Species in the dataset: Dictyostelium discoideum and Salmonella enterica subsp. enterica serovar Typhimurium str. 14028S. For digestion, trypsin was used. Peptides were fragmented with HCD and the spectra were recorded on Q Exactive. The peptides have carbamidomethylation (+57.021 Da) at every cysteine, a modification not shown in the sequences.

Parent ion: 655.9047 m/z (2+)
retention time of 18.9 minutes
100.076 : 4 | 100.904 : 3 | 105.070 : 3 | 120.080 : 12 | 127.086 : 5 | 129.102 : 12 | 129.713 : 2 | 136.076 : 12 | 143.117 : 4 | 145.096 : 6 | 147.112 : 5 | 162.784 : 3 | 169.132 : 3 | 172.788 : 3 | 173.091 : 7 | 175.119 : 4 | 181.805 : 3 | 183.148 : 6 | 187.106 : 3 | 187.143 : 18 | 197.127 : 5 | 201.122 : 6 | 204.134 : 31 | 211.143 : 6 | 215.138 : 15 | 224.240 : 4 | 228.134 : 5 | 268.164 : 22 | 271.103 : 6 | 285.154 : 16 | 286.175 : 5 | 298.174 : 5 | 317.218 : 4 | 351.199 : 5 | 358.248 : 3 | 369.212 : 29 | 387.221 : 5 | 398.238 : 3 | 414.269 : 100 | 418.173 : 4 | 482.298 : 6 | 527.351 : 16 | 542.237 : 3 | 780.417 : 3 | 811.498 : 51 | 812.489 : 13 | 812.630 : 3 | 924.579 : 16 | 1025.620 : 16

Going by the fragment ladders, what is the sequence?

The precursor at m/z 655.9047 with charge 2+ has a neutral mass of 1309.795 Da.

y series, read from the C-terminus, beginning at water plus a proton (19.018):
y1 147.112: +128.094 = K
y2 204.134: +57.022 = G
y3 317.218: +113.084 = L/I
y4 414.269: +97.051 = P
y5 527.351: +113.082 = L/I
y? 811.498: +284.147 = a gap that may be F + H, or Q + R (this step gives no order)
y? 924.579: +113.081 = L/I
y? 1025.620: +101.041 = T
What is left from the last y ion to MH+: 285.18 = an unread stretch

From the N-terminus, the b series, with one proton (1.007) as its origin:
b2 173.091: +172.084 = a gap that may be A + T (this step gives no order)
b3 286.175: +113.084 = L/I
b4 387.221: +101.046 = T

Sequence with mass gaps: <gap 172.084>LTL<gap 284.147>LPLGK. L is written for L/I.

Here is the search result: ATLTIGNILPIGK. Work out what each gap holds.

172.084 = AT (calculated 172.085)
284.147 = GNI (calculated 284.148)
The whole peptide comes to 1309.797 Da, against 1309.795 measured.

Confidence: firm
Marked peaks:
mz,ion
414.269,y4
811.498,y8
204.134,y2
369.212,b4-H2O
268.164,b3-H2O
187.143,internal TL-CO
924.579,y9
1025.620,y10
285.154,internal IGN
527.351,y5
215.138,internal TL
129.102,y1-H2O
173.091,b2
145.096,a2
183.148,internal LP-CO
482.298,b5-H2O
211.143,internal LP
147.112,y1
197.127,internal TL-H2O
286.175,b3
387.221,b4
228.134,internal NI
317.218,y3
398.238,internal IGNI
187.106,y2-NH3